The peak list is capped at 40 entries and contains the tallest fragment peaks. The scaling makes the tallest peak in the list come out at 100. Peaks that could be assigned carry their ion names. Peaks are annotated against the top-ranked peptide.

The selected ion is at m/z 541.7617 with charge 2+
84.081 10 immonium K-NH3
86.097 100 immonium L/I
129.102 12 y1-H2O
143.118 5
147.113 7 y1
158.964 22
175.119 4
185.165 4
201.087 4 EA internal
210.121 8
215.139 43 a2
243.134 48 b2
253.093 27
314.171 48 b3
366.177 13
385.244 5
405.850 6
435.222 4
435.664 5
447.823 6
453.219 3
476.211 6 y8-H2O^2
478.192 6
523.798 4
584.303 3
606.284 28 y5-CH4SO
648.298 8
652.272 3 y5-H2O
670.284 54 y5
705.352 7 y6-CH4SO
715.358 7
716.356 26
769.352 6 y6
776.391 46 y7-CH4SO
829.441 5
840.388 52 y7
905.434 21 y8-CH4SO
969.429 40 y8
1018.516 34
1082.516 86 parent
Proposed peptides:
1. IEAVPQM(ox)EK + a sodium ion in place of a proton (+21.982 Da) (site open), probability 0.90
Protein match: Uncharacterized protein (NVIE_001500, A0A060HFG1)
Location: 130-138

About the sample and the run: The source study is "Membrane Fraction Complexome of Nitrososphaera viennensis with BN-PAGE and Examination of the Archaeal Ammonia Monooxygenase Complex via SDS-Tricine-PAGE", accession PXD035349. The analysed material came from Nitrososphaera viennensis EN76. Experimental condition: strain: EN76; material: membrane fraction; medium: freshwater medium with ammonium chloride and pyruvate; setting: continuous bioreactor culture; extract: n-dodecyl-beta-D-maltoside solubilised membrane proteins, gel bands. Cleavage enzyme: trypsin. The data come from Q Exactive HF. Processing: isotope clusters collapsed and converted to charge 1; other peaks left as measured.